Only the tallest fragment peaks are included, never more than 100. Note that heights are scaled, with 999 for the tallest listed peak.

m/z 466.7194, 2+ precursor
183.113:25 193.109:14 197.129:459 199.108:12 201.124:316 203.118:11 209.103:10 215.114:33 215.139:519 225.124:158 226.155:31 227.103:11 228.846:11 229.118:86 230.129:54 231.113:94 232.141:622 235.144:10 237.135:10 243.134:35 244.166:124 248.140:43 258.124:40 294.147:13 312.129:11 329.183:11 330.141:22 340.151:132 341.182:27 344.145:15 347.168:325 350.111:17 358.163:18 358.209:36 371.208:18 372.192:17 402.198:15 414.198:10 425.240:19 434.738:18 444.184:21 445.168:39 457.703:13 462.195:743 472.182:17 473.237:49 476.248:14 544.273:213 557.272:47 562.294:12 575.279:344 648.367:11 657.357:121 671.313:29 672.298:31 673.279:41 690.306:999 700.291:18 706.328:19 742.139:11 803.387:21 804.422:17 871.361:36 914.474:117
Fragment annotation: 201.124 is internal ID-CO | 215.114 is y2-NH3 | 215.139 is a2 | 225.124 is b2-H2O | 229.118 is internal ID | 232.141 is y2 | 243.134 is b2 | 330.141 is y3-NH3 | 340.151 is b3-H2O | 344.145 is internal DID | 347.168 is y3 | 358.163 is b3 | 402.198 is y7²⁺ | 444.184 is y4-H2O | 445.168 is y4-NH3 | 462.195 is y4 | 557.272 is y5-H2O | 575.279 is y5 | 672.298 is y6-H2O | 673.279 is y6-NH3 | 690.306 is y6 | 803.387 is y7
Peptide call: EIDIDDGR, probability 99%
Formula: C37H61N11O17
Calculated monoisotopic mass: 931.4247 Da
Cleavages seen: 6 of 7
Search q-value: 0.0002
Organism: Saccharomyces cerevisiae
Observed mass: 931.424 Da

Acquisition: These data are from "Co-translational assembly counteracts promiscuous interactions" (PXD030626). Organism of origin: Saccharomyces cerevisiae. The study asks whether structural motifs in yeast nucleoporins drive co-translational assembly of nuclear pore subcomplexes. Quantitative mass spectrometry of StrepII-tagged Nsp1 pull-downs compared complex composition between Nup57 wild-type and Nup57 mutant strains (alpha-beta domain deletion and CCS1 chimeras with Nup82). Strep-Tactin affinity pull-down eluates reduced (TCEP), alkylated (IAA), S-trap tryptic digestion, OASIS desalting; nano-LC C18 (50 cm) 90 min gradient, data-dependent HCD on Orbitrap Fusion Lumos. The sample: material: affinity pull-down eluate. Protease: trypsin. MS instrument: Orbitrap Fusion Lumos. Charge deconvolution was applied to those fragments whose charge was readable.